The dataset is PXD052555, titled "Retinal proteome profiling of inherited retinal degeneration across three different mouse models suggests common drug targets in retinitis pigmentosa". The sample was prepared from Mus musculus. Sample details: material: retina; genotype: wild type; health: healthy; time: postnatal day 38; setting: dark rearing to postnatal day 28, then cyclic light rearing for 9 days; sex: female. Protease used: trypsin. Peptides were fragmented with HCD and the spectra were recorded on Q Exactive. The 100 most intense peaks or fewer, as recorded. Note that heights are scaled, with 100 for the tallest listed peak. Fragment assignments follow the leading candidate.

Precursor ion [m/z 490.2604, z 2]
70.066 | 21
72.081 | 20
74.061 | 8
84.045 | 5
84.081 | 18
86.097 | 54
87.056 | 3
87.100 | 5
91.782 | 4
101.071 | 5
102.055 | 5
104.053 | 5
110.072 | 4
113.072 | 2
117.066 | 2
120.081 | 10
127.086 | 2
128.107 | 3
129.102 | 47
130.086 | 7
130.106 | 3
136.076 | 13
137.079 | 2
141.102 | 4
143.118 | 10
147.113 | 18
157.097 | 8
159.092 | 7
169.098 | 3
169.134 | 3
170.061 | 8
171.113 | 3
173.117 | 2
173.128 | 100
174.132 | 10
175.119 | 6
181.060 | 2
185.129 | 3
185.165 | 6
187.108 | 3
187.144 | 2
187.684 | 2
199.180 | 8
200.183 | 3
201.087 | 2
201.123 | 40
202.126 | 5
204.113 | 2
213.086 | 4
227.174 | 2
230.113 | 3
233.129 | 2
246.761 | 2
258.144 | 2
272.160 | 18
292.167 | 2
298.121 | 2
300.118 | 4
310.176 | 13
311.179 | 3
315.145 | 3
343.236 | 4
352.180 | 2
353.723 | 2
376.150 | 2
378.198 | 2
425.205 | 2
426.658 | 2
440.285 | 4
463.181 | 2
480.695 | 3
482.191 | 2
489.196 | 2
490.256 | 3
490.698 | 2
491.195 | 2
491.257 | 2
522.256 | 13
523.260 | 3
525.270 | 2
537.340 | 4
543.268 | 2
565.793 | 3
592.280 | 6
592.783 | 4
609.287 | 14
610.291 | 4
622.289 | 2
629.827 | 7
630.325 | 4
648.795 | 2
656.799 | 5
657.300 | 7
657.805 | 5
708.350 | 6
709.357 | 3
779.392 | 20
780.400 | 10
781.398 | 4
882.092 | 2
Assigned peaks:
147.113 y1 +K
310.176 y2 +Y
425.205 y3 +D
522.256 y4 +P
609.287 y5 +S
708.350 y6 +V
779.392 y7 +A
201.123 b2 +SL
272.160 b3 +A
129.102 y1-H2O
130.086 y1-NH3
292.167 y2-H2O
173.128 a2
490.256 p 2+
143.118 int. AV-CO
169.098 int. VS-H2O
171.113 int. AV
185.129 int. LA
187.108 int. VS
213.086 int. PD
258.144 int. AVS
300.118 int. SPD
376.150 int. PDY
463.181 int. SPDY
70.066 Imm-P
72.081 Imm-V
84.081 Imm-K-NH3
86.097 Imm-L/I
136.076 Imm-Y
87.100 Imm-L/I M+1
130.106 y1-H2O M+1
137.079 Imm-Y M+1
174.132 a2 M+1
202.126 b2 M+1
311.179 y2 M+1
523.260 y4 M+1
610.291 y5 M+1
709.357 y6 M+1
780.400 y7 M+1
781.398 y7 M+2
Leading candidate: SLAVSPDYK
Certainty: 0.99
Alternatives: n/a
Mods: none
Elemental formula: C44H70N10O15
Monoisotopic mass: 978.5022 Da
Matched intensity: 70%
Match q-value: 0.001
Species: Mus musculus
Neutral mass: 978.506 Da